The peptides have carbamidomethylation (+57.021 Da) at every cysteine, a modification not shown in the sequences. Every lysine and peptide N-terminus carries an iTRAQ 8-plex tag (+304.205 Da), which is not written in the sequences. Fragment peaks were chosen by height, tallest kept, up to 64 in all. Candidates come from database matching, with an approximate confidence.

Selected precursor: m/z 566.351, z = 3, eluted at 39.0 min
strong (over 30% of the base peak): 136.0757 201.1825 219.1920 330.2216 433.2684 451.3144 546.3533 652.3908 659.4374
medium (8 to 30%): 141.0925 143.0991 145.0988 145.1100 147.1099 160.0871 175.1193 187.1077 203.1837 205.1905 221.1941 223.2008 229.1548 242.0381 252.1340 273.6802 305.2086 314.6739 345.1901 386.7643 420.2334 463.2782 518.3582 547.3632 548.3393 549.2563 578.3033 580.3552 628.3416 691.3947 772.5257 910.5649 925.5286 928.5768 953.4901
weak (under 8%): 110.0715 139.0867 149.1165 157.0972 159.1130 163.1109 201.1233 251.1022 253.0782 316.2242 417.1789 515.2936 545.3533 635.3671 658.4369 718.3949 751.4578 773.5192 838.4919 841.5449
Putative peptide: QLIISSVSNK, probability 99%
Mods: only the fixed ones | Bonds covered: 8 of 9 | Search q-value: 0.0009
Ion assignments: 451.3144 = y(1) +K, 652.3908 = y(3) +SN, 751.4578 = y(4) +V, 838.4919 = y(5) +S, 925.5286 = y(6) +S, 433.2684 = b(1) +Q, 546.3533 = b(2) +L, 659.4374 = b(3) +I, 772.5257 = b(4) +I, 548.3393 = y(2)-NH3, 635.3671 = y(3)-NH3, 841.5449 = b(5)-H2O, 928.5768 = b(6)-H2O, 518.3582 = a(2), 159.1130 = int SV-CO, 187.1077 = int SV, 201.1233 = int IS

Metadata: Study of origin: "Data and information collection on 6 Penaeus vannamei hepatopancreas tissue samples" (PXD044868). This sample is of Penaeus vannamei origin. The sample: material: hepatopancreas; treatment: white spot syndrome virus infection; time: 12 h post infection. Enzyme: trypsin. Acquired on Q Exactive HF.